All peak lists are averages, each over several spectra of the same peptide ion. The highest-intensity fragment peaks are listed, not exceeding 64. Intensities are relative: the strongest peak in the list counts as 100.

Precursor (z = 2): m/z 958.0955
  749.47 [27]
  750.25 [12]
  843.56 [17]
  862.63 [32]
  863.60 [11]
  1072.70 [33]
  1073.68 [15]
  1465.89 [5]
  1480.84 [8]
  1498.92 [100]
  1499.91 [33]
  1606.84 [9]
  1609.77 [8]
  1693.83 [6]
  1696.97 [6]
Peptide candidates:
- (+304.21)-IPGTVAPLPGSVAK(+304.21) - weak
Annotation: y13++ at 749.47, b6 at 843.56, y6 at 862.63, y6 isotope at 863.60, y8 at 1072.70, y8 isotope at 1073.68, y13-NH3 at 1480.84

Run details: The biological material was derived from Arabidopsis thaliana. Precursor fragmentation: CID. Fragments were measured at unit resolution, so match them within 0.5 m/z.